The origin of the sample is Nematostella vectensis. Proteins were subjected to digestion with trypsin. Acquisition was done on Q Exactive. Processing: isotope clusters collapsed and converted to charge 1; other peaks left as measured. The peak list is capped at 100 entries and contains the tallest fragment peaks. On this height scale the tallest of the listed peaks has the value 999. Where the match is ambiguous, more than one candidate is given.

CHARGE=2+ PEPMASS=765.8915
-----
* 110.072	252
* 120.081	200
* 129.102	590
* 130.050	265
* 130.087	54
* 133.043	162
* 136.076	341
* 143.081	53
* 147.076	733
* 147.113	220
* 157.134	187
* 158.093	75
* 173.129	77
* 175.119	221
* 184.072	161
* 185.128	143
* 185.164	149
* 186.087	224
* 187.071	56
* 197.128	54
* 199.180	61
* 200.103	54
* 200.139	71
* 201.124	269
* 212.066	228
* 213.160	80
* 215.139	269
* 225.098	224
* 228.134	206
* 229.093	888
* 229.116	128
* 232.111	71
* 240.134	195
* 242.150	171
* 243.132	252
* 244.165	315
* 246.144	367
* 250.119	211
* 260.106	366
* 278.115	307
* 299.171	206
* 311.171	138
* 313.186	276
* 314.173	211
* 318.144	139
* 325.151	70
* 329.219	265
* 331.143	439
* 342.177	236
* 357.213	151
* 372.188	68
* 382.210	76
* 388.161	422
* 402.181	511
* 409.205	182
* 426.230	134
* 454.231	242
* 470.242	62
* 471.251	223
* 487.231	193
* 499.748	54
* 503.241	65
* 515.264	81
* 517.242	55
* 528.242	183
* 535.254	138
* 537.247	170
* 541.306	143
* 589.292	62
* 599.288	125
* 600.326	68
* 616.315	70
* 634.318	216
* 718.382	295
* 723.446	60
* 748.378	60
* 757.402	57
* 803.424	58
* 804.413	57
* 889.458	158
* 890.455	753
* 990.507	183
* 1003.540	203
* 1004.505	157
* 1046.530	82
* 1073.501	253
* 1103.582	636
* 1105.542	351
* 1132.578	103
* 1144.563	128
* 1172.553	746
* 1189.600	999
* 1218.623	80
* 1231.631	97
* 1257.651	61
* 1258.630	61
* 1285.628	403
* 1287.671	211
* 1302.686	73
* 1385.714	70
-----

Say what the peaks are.
mz,ion
175.119,y1
803.424,y7
890.455,y8
1003.540,y9
1132.578,y10
1189.600,y11
1302.686,y12
229.093,b2
342.177,b3
528.242,b5
158.093,y1-NH3
212.066,b2-NH3
325.151,b3-NH3

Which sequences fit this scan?
* NNIGEISAEVEVTR	confident, 99%

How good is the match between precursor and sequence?
Calculation gives m/z 765.8916, hence an error of -0.1 ppm.

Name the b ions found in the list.
b2, b3 and b5.